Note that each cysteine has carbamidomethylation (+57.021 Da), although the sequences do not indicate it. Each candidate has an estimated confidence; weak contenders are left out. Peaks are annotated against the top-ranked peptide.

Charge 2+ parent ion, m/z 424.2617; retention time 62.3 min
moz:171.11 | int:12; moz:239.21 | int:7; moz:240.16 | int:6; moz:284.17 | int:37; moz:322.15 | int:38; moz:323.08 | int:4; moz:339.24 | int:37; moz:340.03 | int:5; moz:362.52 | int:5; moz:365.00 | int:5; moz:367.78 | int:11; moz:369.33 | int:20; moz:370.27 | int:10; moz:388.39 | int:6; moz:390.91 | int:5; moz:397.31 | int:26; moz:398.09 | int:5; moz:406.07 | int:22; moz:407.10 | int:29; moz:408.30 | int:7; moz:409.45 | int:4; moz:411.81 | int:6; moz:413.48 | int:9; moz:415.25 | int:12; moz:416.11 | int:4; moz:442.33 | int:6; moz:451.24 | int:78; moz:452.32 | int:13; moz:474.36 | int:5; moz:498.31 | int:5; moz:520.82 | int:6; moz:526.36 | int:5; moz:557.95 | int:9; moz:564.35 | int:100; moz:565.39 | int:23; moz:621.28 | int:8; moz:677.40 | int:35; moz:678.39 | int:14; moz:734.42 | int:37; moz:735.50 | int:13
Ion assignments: 322.15 [y2], 451.24 [y3], 564.35 [y4], 677.40 [y5], 339.24 [y5 2+], 734.42 [y6], 367.78 [y6 2+], 171.11 [b2], 284.17 [b3], 397.31 [b4], 526.36 [b5], 369.33 [a4], 498.31 [a5], 415.25 [prec-H2O 2+], 452.32 [y3 13C], 565.39 [y4 13C], 678.39 [y5 13C], 735.50 [y6 13C]
Peptide call: LGLLEFR
P(correct): 0.95
Runners-up: none
Elemental formula: C40H66N10O10
Calculated monoisotopic mass: 846.4963 Da
Precursor mass error: +14.7 ppm
Precursor neutral mass: 846.509 Da

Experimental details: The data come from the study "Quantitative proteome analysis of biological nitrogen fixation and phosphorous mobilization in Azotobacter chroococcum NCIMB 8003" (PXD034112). Label-free quantitative proteomics of the free-living diazotroph Azotobacter chroococcum grown under nitrogen-fixing (diazotrophic) and/or phosphorus-mobilizing conditions. Cells were sampled at matched growth and consumption rates to compare proteome changes between conditions. The dataset was later reanalysed to test how statistical methods affect functional enrichment. Recorded for this sample: organism: Azotobacter chroococcum; strain: NCIMB 8003; material: cells. Proteins were cut into peptides with trypsin. Spectra were acquired by CID fragmentation; the instrument was Orbitrap Fusion. Expect fragment mass errors of up to 0.5 m/z.